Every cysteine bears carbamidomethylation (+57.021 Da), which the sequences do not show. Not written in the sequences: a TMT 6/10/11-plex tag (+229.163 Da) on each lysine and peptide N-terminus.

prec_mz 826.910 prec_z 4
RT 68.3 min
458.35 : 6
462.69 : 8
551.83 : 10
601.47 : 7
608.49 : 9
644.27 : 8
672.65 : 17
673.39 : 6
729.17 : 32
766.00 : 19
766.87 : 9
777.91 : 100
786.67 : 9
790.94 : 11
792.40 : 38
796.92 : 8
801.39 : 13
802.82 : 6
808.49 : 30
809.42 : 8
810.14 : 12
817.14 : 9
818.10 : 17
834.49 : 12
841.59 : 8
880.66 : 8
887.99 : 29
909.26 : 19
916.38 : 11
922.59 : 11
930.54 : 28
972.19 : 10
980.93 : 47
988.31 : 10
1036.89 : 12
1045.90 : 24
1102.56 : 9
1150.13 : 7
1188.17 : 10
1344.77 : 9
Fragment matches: 930.54 = y8; 766.00 = y12(2+); 801.39 = y13(2+) +A; 880.66 = y15(2+) +SA; 909.26 = y16(2+) +G; 1045.90 = y19(2+) +EGS; 1102.56 = b9; 608.49 = b10(2+) +L; 817.14 = b15(2+); 916.38 = b18(2+) +AAG; 1188.17 = b21(2+) +EGK; 1150.13 = y22-H2O(2+); 887.99 = b17(2+) or y25(3+); 972.19 = b19-H2O(2+) or y18-H2O(2+); 980.93 = b19(2+) or y18(2+); 1344.77 = y10 or b11
Rank 1: EPTSSEQGGLEGSGSAAGEGKPALSEEER
Certainty: 0.90
Alternatives: none found
Molecular formula: C130[13C]8H224N36[15N]2O55
Theoretical neutral mass: 3303.6108 Da
Share of listed intensity explained: 40%
Backbone bonds with an ion: 9 of 28
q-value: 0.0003
Protein match: UBX domain-containing protein 1 (UBXN1, Q04323)
Protein's organism: Homo sapiens
Precursor neutral mass: 3303.611 Da
Order not fixed by the main ion series: E1-G9, E11-S13, E19-K21, P22-R29

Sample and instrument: The sample material stems from Homo sapiens. The proteins were cleaved with trypsin. The instrument in this experiment was Orbitrap Fusion Lumos; ions were fragmented by CID. The fragment scans are low resolution (about ±0.5 m/z).